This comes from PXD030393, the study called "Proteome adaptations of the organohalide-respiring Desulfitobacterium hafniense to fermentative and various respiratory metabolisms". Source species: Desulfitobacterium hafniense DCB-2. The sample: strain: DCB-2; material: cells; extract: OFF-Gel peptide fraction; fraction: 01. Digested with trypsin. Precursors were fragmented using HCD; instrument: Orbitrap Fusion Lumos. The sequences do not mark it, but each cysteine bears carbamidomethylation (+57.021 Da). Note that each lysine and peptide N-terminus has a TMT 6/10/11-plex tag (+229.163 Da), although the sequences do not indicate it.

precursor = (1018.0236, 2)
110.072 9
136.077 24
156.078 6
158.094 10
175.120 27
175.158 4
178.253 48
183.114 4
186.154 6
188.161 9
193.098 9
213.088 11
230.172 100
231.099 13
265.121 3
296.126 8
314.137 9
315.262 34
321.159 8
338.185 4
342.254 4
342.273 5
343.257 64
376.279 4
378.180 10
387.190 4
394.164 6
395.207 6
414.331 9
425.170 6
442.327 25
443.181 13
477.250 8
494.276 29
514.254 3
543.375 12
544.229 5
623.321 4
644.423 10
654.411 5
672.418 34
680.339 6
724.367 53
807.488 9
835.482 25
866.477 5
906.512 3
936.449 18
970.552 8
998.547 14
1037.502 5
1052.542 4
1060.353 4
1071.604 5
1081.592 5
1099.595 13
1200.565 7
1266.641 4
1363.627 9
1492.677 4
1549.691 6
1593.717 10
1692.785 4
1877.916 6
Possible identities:
#1 LVTEYYTPDTEVGYR: 0.99
Modifications: only the fixed ones; Monoisotopic mass: 2034.0149 Da; Precursor mass error: +8.7 ppm; Matched intensity: 81%; Bonds covered: 13 of 14; Taxon: Desulfitobacterium hafniense
Fragment assignments: 175.120 (y1); 338.185 (y2); 395.207 (y3); 494.276 (y4); 623.321 (y5); 724.367 (y6); 936.449 (y8); 1037.502 (y9); 1200.565 (y10); 1363.627 (y11); 1492.677 (y12); 1593.717 (y13); 1692.785 (y14); 343.257 (b1); 442.327 (b2); 543.375 (b3); 672.418 (b4); 835.482 (b5); 998.547 (b6); 1099.595 (b7); 158.094 (y1-NH3); 321.159 (y2-NH3); 378.180 (y3-NH3); 477.250 (y4-NH3); 654.411 (b4-H2O); 1081.592 (b7-H2O); 315.262 (a1); 414.331 (a2); 644.423 (a4); 807.488 (a5); 970.552 (a6); 1071.604 (a7); 213.088 (int. PD); 231.099 (int. TE); 265.121 (int. YT); 296.126 (int. TPD-H2O); 314.137 (int. TPD); 387.190 (int. TEVG); 394.164 (int. TEY); 443.181 (int. PDTE); 136.077 (Imm-Y); 230.172 (tag ion)